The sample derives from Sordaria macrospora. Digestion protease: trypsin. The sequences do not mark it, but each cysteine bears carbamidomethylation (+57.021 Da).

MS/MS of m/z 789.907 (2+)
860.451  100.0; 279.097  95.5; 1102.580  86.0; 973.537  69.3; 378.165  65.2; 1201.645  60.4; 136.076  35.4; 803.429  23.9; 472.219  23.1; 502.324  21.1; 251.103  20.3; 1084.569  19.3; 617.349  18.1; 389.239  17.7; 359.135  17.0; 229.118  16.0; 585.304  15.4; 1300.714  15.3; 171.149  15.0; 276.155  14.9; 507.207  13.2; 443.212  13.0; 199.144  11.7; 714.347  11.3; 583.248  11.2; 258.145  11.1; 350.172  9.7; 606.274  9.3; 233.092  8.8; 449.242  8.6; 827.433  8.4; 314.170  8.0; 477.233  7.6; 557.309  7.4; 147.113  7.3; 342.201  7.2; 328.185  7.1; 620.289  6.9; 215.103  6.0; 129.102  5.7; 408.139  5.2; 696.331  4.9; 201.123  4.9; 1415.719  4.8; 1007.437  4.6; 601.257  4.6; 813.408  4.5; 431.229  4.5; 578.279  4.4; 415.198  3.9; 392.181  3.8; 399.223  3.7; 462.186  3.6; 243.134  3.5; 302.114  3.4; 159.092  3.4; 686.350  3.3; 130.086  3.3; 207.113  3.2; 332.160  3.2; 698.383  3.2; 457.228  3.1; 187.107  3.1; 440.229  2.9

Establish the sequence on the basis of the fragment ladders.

The precursor m/z of 789.907 at charge 2+ translates to a neutral mass of 1577.799 Da.

y series, C-terminal residue first, counted from water plus a proton (19.018):
y1 147.113: +128.095 = K
y2 276.155: +129.042 = E
y3 389.239: +113.084 = L/I
y4 502.324: +113.085 = L/I
y5 617.349: +115.025 = D
y6 803.429: +186.080 = W
y7 860.451: +57.022 = G
y8 973.537: +113.086 = L/I
y9 1102.580: +129.043 = E
y10 1201.645: +99.065 = V
y11 1300.714: +99.069 = V
Delta mass, final y ion to intact peptide (MH+): 278.09 = a gap, perhaps D + Y, or F + M, or M + M(+15.99)

b-ion ladder, read starting at the N-terminus, from a single proton (1.007):
b2 279.097: +278.090 = a gap, perhaps D + Y, or F + M, or M + M(+15.99)
b3 378.165: +99.068 = V
b4 477.233: +99.068 = V
b5 606.274: +129.041 = E

What the steps support is {278.090}VVELGWDLLEK; they leave the rest open. I and L are not distinguished.

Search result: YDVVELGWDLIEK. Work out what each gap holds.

YD accounts for the 278.090 gap (calc. 278.090).
Whole peptide: calculated 1577.798 Da, measured 1577.799.

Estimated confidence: secure
Assigned peaks: 129.102 [y(1)-H2O], 130.086 [y(1)-NH3], 136.076 [imm. Y], 147.113 [y(1)], 159.092 [imm. W], 171.149 [int(VV-CO)], 187.107 [int(DV-CO)], 199.144 [int(VV)], 201.123 [int(VE-CO)], 215.103 [int(DV)], 229.118 [int(VE)], 243.134 [int(EL)], 251.103 [a(2)], 258.145 [y(2)-H2O], 276.155 [y(2)], 279.097 [b(2)], 302.114 [int(WD)], 314.170 [int(DVV)], 328.185 [int(VVE)], 342.201 [int(VEL)], 350.172 [a(3)], 359.135 [int(GWD)], 378.165 [b(3)], 389.239 [y(3)], 399.223 [int(VELG)], 415.198 [int(WDL)], 443.212 [int(DVVE)], 449.242 [a(4)], 472.219 [int(LGWD)], 477.233 [b(4)], 502.324 [y(4)], 578.279 [a(5)], 606.274 [b(5)], 617.349 [y(5)], 803.429 [y(6)], 860.451 [y(7)], 973.537 [y(8)], 1084.569 [y(9)-H2O], 1102.580 [y(9)], 1201.645 [y(10)], 1300.714 [y(11)]